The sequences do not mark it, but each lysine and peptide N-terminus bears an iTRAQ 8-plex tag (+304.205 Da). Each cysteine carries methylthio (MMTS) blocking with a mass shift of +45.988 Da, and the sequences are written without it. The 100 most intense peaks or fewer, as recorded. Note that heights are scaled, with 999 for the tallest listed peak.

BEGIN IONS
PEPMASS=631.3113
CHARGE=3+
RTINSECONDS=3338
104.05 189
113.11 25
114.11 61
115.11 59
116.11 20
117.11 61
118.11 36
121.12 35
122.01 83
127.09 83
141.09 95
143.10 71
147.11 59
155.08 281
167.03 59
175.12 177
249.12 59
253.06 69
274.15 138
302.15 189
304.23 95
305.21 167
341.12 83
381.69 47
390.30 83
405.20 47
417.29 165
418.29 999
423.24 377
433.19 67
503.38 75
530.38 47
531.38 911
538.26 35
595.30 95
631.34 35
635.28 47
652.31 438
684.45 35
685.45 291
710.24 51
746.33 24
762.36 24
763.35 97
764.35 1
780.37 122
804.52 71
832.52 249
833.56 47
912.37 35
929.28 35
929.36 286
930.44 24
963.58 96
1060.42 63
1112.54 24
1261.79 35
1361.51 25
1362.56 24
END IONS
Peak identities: y1 +R at 175.12; y3 +FT at 423.24; y4 +D at 538.26; y6 +GG at 652.31; y7 +Q at 780.37; y8 +C at 929.36; y9 +M at 1060.42; b1 +I at 418.29; b2 +I at 531.38; b4 +PG at 685.45; b5 +F at 832.52; b6 +M at 963.58; b7 +C at 1112.54; y6-NH3 at 635.28; y7-H2O at 762.36; y7-NH3 at 763.35; a1 at 390.30; a2 at 503.38; internal PG-CO at 127.09; internal PG at 155.08; internal FT at 249.12; internal PGF at 302.15; internal PGFM at 433.19; internal PGFMCQ at 710.24; immonium M at 104.05; tag ion at 305.21; reporter at 113.11; reporter at 114.11; reporter at 115.11; reporter at 116.11; reporter at 117.11; reporter at 118.11; reporter at 121.12; y7-NH3 M+1 at 764.35
Peptide: IIPGFMCQGGDFTR (near certain, 99%)
Modified residues: only the fixed ones | Mass error: +1.2 ppm | Explained intensity: 79% | Backbone bonds with an ion: 10 of 13 | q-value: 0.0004 | Observed mass: 1890.912 Da | Stretches of unproven order: P3-G4, F12-T13

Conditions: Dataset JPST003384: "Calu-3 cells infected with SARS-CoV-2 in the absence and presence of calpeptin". Organism of origin: Homo sapiens. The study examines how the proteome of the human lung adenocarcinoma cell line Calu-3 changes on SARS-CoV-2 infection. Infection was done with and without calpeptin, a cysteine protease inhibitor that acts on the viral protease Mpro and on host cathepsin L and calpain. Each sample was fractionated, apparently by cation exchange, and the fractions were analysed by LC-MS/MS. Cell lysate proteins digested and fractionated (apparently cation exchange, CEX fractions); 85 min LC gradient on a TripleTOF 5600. Experimental condition: strain: Calu-3; material: cells. Protease for the digest: trypsin. Instrument for these spectra: TripleTOF 5600.